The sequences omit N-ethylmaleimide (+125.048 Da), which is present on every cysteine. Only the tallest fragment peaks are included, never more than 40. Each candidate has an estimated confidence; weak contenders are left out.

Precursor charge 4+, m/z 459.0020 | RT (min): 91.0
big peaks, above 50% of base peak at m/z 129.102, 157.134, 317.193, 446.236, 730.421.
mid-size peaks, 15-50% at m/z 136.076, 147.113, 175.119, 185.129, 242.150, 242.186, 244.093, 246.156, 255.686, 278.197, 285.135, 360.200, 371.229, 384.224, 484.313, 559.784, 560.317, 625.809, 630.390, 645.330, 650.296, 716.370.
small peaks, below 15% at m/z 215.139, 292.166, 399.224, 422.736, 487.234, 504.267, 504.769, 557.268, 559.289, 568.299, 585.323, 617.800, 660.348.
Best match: LKELVDQYKAAQEAAR
Confidence: confident
Modified residues: none
Formula: C80H133N23O26
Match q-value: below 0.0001
Species: Drosophila melanogaster
Measured neutral mass: 1831.979 Da
Order not shown by the fragments: L1-K2, A11-Q12
Annotated peaks: 317.193 (y3); 446.236 (y4); 175.119 (y1); 136.076 (imm. Y); 716.370 (y7); 246.156 (y2); 559.784 (y10-NH3++); 625.809 (y11++); 484.313 (b4); 244.093 (internal DQ); 645.330 (y6); 371.229 (b3); 242.186 (b2); 559.289 (y10-H2O++); 422.736 (y8++); 292.166 (internal YK); 557.268 (y5-NH3); 568.299 (y10++); 504.769 (y9++ isotope); 504.267 (y9++)
Another precursor seems to contribute: ALGLTVGAGR/2 at m/z 457.77, with 185.129 (b2); 242.150 (b3); 360.200 (y4); 560.317 (y6); 730.421 (y8)

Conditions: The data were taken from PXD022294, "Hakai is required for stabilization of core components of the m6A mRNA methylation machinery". Sampled organism(s): Drosophila melanogaster. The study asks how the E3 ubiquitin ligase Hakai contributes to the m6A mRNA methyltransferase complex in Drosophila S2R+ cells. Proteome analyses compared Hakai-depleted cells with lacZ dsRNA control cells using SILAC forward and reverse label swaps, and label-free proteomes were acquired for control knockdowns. Conditions of this sample: strain: S2R+; material: cells; genotype: control knockdown (lacZ dsRNA). The digestion used trypsin. Setup: Q Exactive Plus, HCD.